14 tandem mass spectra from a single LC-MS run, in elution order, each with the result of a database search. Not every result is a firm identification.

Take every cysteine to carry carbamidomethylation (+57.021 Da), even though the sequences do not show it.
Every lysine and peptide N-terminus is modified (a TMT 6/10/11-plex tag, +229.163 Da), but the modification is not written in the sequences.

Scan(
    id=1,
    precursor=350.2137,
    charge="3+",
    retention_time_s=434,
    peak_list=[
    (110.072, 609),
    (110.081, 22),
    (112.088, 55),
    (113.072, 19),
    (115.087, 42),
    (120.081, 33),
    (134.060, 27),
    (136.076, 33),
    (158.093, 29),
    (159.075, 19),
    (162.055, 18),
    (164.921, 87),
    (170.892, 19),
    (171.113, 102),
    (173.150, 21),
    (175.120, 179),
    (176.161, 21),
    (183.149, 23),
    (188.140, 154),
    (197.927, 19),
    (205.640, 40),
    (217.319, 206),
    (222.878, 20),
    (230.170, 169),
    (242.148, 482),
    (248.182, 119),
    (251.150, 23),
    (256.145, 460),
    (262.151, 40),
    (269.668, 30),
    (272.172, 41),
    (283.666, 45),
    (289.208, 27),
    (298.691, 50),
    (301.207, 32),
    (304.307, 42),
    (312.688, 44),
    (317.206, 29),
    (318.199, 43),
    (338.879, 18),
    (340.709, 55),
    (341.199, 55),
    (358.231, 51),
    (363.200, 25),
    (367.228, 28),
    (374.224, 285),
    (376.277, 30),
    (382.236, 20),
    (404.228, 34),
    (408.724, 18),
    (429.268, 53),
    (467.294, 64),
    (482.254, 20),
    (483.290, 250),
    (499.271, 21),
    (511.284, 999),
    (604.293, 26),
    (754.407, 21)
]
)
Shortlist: no confident match

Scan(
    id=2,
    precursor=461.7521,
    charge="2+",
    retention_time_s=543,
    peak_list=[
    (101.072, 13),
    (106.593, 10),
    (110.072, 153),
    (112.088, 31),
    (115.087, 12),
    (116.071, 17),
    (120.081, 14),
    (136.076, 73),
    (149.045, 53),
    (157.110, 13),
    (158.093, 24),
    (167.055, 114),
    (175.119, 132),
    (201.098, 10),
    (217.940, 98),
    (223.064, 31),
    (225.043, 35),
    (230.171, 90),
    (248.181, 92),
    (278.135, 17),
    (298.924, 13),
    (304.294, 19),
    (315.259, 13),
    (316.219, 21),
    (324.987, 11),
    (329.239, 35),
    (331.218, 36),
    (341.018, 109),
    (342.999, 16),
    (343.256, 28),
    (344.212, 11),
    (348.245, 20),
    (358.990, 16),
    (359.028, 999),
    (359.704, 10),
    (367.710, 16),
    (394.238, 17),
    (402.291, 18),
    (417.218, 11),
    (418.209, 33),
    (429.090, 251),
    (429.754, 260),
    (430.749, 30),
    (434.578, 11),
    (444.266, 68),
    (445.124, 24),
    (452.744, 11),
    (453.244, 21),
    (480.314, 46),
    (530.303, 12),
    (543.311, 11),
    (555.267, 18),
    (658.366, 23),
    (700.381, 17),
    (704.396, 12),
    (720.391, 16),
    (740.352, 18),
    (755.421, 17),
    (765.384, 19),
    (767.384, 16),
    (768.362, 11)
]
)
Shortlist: no confident match

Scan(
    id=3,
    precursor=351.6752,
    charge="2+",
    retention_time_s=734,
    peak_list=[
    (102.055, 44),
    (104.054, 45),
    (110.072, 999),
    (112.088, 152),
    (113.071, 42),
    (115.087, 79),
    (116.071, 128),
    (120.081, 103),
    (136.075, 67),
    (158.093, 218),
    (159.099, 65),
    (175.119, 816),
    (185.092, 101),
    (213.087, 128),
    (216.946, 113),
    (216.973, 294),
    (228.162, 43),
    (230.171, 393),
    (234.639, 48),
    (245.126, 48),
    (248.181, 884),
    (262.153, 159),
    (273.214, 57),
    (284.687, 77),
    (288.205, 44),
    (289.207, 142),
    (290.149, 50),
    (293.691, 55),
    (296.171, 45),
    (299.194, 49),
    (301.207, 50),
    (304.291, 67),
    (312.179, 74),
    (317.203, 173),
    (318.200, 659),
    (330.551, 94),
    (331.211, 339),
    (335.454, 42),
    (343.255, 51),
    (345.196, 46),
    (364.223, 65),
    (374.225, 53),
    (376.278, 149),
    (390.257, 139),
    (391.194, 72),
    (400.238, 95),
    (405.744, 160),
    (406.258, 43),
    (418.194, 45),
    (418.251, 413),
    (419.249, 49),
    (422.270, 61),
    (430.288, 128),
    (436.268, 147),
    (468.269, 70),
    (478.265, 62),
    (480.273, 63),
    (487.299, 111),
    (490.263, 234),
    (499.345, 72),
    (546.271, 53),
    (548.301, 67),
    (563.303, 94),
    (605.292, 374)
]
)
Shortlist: unassigned

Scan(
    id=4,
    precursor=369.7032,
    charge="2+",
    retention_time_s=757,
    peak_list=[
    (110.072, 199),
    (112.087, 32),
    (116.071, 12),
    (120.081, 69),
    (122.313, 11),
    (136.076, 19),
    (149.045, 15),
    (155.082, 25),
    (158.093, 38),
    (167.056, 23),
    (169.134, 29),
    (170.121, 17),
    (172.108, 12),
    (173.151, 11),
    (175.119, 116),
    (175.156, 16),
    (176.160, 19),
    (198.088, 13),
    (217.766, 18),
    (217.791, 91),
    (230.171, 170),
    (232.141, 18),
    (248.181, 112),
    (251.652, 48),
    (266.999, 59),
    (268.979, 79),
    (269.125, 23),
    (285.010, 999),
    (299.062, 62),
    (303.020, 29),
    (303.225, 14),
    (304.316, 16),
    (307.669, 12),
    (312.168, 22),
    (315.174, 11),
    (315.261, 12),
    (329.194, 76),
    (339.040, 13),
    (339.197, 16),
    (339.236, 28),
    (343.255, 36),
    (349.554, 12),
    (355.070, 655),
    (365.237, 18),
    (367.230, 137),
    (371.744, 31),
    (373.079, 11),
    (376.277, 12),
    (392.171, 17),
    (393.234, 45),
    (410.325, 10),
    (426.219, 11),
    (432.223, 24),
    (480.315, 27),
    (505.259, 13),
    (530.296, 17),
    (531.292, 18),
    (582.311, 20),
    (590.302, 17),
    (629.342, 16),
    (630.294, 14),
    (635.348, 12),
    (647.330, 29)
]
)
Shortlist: unknown

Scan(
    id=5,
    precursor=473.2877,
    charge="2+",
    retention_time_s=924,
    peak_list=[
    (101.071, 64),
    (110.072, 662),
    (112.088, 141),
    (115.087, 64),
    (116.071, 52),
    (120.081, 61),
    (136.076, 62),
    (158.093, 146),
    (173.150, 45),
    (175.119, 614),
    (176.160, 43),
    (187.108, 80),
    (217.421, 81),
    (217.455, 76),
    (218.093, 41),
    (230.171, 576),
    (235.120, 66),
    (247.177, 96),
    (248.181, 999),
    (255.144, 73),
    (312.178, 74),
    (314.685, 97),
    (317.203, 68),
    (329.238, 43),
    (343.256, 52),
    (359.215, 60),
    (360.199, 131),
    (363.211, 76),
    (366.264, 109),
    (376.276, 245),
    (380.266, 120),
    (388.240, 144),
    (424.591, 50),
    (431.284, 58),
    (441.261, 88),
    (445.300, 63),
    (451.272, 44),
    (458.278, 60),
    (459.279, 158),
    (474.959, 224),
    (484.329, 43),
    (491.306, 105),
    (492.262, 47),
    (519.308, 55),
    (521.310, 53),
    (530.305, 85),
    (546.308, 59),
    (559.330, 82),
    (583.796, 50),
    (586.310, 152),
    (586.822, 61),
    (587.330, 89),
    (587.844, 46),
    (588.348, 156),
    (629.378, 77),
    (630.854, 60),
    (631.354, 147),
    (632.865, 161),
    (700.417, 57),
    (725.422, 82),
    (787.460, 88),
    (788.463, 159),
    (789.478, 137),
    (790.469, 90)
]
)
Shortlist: no reliable match

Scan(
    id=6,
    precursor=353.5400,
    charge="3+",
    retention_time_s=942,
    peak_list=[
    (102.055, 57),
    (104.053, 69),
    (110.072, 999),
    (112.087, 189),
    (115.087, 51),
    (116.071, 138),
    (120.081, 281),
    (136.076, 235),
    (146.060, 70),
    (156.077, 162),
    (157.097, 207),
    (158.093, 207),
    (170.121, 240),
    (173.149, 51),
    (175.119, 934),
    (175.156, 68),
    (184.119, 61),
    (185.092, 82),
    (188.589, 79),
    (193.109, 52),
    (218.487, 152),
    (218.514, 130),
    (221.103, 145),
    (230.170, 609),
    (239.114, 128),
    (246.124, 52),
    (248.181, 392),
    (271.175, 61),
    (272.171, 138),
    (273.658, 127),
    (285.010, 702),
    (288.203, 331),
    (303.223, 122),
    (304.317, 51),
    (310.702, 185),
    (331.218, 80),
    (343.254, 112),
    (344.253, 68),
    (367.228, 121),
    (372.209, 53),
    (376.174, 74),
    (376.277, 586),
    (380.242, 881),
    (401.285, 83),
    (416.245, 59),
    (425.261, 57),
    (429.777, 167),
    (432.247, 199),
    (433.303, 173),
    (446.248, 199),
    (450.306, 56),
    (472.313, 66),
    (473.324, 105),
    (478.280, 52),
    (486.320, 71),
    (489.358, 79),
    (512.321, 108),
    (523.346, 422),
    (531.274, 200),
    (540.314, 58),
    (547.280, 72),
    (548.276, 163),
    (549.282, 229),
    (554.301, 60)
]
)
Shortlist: unidentified

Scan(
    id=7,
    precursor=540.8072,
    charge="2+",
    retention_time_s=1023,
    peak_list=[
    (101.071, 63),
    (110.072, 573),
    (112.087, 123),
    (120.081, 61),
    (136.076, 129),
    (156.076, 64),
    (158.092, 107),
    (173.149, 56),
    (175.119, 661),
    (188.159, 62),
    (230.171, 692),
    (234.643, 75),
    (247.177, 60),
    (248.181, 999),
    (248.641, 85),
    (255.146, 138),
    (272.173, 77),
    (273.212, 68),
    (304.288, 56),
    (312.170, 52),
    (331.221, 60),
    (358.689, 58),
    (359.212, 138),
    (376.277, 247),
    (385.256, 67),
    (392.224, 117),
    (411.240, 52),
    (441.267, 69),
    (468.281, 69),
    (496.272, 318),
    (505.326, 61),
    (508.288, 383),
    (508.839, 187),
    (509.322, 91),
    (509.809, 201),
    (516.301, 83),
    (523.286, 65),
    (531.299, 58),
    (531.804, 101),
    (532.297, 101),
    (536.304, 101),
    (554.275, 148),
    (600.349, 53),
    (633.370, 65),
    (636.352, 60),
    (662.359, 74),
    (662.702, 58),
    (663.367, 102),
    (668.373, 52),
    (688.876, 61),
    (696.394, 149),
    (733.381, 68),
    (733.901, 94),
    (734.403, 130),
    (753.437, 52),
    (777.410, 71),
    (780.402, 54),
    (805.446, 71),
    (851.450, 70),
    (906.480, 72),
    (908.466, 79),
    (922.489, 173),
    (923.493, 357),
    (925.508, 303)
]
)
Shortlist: {"ASQFAATR": "likely"}
Fragment matches: 175.119: y1, 780.402: y7, 516.301: b3, 663.367: b4, 734.403: b5, 805.446: b6, 906.480: b7, 158.092: y1-NH3, 273.212: a1, 531.804: precursor-H2O^2, 532.297: precursor-NH3^2, 101.071: imm Q, 112.087: imm R-NH3, 120.081: imm F, 230.171: intact tag

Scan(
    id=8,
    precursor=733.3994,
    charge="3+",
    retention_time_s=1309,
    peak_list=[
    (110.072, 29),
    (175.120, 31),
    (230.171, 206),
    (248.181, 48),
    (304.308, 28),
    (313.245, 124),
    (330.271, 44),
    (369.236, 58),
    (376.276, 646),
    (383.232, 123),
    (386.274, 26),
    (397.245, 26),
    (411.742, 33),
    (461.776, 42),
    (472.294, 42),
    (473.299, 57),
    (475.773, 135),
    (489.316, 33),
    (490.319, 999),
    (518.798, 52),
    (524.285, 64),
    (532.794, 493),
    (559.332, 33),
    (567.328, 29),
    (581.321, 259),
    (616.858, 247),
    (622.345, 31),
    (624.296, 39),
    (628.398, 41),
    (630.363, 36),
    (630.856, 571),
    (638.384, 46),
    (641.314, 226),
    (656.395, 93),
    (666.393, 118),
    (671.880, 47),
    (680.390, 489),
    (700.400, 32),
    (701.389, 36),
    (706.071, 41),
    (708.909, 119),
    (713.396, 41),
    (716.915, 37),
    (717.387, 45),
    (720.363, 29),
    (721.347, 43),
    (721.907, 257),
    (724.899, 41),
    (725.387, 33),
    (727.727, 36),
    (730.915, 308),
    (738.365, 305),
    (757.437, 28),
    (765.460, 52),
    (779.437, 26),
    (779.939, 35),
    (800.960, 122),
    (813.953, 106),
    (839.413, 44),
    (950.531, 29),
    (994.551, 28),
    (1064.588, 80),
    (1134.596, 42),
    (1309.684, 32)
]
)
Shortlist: not identified

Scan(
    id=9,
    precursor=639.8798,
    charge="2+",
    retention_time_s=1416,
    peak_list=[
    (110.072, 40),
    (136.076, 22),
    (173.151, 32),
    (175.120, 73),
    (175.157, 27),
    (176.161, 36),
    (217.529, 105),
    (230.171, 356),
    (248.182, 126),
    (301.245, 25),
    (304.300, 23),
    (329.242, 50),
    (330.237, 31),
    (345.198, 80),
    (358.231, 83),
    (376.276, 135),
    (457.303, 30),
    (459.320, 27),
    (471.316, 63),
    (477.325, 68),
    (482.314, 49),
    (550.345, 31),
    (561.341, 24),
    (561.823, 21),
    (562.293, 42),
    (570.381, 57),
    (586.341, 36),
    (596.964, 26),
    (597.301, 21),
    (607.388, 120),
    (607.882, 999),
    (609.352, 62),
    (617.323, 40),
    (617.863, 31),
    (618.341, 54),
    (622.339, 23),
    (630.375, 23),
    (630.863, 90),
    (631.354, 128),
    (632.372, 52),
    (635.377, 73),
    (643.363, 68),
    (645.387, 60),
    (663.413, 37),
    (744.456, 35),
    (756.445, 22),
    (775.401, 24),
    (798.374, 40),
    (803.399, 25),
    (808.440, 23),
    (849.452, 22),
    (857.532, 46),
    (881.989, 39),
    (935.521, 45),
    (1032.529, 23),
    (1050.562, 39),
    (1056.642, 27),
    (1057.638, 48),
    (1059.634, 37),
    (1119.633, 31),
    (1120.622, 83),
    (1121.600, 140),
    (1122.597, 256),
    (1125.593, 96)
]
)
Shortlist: {"QLVGEM[Oxidation]K": "likely"}
Fragment matches: 376.276: y1, 808.440: y5, 358.231: b1, 471.316: b2, 570.381: b3, 756.445: b5, 857.532: y6-CH4SO, 330.237: a1, 607.882: precursor-CH4SO^2, 630.863: precursor-H2O^2, 631.354: precursor-NH3^2, 230.171: intact tag

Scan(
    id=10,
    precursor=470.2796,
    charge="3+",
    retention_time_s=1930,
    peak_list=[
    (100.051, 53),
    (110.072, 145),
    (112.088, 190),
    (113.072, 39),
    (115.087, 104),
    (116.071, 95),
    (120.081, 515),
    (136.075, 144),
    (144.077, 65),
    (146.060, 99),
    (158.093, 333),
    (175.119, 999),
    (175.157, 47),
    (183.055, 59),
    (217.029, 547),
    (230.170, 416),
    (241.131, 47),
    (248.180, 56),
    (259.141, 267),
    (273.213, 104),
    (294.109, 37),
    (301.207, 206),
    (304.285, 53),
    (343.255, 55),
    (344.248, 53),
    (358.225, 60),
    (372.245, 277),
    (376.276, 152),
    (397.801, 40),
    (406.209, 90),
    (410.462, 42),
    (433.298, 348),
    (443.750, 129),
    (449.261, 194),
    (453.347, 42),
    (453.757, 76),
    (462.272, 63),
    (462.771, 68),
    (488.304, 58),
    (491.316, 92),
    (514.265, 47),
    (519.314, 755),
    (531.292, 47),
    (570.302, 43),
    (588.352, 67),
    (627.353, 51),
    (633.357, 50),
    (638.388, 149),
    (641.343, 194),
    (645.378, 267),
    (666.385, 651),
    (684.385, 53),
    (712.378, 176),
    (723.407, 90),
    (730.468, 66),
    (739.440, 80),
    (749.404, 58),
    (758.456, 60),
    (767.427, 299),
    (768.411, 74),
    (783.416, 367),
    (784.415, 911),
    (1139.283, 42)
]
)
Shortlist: none found

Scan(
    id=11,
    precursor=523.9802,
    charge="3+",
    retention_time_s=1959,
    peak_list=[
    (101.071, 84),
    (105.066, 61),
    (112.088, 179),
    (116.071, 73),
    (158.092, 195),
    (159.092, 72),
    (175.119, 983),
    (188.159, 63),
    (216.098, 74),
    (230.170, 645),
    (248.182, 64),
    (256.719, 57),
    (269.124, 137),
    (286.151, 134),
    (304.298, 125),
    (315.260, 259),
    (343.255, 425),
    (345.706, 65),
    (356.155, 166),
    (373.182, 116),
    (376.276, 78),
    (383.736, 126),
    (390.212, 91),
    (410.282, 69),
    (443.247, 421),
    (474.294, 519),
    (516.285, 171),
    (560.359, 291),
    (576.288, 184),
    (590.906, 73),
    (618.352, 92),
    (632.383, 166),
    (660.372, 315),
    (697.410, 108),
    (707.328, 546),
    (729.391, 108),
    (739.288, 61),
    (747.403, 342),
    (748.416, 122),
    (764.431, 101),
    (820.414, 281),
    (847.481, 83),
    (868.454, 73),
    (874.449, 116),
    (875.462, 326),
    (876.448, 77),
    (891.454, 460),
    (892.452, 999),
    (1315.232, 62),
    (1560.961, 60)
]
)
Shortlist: no confident match

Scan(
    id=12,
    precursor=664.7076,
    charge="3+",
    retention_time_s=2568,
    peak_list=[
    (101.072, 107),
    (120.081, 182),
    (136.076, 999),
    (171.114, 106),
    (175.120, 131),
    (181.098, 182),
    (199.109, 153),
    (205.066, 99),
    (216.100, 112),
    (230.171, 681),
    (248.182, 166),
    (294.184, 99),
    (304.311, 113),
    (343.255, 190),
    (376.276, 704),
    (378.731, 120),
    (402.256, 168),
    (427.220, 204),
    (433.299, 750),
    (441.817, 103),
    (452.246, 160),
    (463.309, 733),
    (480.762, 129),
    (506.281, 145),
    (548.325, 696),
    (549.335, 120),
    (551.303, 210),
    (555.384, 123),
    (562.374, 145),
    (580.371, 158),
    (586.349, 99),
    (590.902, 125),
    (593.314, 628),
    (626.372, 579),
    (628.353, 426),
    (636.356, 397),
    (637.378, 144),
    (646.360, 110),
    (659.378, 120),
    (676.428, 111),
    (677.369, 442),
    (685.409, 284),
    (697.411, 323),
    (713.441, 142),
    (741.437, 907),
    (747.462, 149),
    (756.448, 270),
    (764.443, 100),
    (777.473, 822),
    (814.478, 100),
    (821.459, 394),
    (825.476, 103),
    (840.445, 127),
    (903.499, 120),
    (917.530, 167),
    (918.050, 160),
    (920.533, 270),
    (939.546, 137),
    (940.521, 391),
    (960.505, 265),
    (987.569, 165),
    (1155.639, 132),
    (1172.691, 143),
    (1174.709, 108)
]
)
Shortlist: {"TAPEIPTIDQAYSK": "confident"}
Share of listed intensity explained: 37%
Bond coverage: 9 of 13
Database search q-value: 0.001
Protein match: Fibronectin type III domain containing 7 (Fndc7, D3ZJV4)
Species: Rattus norvegicus
Fragment matches: 376.276: y1, 463.309: y2, 626.372: y3, 697.411: y4, 825.476: y5, 402.256: b2, 628.353: b4, 741.437: b5, 939.546: b7, 713.441: a5, 427.220: int PTID, 101.072: imm Q, 136.076: imm Y, 230.171: intact tag

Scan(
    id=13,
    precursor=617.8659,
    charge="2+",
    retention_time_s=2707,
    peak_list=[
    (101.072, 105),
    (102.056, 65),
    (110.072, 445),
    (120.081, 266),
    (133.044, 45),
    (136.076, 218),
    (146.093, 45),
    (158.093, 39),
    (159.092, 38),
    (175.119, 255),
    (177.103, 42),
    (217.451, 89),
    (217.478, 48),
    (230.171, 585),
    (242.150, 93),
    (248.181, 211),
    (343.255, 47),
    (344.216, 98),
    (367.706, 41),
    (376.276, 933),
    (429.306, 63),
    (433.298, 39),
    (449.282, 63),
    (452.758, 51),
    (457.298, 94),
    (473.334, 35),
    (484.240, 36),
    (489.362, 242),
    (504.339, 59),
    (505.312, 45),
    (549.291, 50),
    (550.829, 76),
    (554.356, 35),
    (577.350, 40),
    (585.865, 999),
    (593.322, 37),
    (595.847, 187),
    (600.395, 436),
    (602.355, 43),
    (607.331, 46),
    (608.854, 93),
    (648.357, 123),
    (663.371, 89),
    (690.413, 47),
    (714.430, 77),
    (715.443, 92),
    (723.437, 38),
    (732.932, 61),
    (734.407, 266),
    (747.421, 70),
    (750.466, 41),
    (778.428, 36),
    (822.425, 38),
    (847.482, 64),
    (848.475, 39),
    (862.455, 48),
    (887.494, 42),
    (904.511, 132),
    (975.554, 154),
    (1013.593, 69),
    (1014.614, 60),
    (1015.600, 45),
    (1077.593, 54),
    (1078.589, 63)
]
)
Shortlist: unknown

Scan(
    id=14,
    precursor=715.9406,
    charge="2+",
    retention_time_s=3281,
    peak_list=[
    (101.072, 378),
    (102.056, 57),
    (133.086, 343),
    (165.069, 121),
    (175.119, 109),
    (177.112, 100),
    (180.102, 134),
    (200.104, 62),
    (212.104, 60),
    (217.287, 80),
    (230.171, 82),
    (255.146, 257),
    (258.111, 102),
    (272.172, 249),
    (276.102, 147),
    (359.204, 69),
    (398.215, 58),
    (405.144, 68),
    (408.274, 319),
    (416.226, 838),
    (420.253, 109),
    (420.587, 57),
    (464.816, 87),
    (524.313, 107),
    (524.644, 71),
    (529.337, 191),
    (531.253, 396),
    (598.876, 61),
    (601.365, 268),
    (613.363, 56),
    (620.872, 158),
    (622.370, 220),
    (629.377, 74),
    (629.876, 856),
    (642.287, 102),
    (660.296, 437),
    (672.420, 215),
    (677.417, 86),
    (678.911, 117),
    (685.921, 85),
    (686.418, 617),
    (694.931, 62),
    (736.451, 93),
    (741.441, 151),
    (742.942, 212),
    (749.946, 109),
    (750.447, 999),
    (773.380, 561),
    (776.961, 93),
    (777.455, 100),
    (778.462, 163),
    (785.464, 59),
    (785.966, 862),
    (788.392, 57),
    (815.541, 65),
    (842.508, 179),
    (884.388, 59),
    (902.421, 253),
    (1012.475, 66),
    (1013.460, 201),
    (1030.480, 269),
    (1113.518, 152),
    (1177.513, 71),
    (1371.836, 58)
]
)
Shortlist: no confident match

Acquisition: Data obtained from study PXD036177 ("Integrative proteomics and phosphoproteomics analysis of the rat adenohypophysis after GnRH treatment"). This sample is of Rattus norvegicus origin. Recorded for this sample: material: adenohypophysis; multiplexed conditions: negative control and GnRH (gonadorelin) treated. Digest: trypsin. Mass spectrometer Q Exactive HF, fragmentation HCD.